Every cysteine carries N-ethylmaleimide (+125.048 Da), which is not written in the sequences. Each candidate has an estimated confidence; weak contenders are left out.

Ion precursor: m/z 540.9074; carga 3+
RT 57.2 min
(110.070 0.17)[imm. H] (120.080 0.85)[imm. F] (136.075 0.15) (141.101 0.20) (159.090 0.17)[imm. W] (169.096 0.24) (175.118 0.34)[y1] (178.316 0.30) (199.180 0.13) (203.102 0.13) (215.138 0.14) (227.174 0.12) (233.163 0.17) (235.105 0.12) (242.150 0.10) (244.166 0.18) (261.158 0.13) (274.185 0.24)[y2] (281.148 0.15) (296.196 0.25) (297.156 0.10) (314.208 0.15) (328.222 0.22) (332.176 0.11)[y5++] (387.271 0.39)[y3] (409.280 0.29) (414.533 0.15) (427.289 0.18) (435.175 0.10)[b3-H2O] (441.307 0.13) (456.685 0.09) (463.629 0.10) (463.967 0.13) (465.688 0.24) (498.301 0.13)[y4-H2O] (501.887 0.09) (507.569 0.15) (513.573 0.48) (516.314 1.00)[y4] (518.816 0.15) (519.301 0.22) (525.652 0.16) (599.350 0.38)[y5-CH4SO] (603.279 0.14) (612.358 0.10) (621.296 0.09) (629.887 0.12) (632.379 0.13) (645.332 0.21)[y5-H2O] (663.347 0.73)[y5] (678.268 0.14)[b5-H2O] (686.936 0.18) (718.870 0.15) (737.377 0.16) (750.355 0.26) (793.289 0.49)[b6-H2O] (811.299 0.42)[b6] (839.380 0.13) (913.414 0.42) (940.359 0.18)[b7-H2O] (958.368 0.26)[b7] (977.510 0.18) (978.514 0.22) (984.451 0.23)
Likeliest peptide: EWHENDFM[Oxidation]ELVR (99%)
Modified residues: oxidation on M8
Formula: C71H101N19O23S
Monoisotopic mass: 1619.7038 Da
Precursor error: -2.1 ppm
Share of listed intensity explained: 44%
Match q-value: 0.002

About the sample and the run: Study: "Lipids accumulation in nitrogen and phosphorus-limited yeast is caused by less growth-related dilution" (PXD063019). Organisms in this study: Yarrowia lipolytica and Rhodotorula toruloides. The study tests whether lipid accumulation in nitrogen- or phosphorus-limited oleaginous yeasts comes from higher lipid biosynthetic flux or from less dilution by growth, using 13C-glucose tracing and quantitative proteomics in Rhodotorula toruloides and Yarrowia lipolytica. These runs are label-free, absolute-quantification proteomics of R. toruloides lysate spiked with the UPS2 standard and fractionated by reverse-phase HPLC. Sample conditions: strain: IFO0880; material: cells; method: label-free data-dependent acquisition, Orbitrap Fusion Lumos. Proteolytic enzyme: trypsin. Tandem mass spectra were obtained by HCD.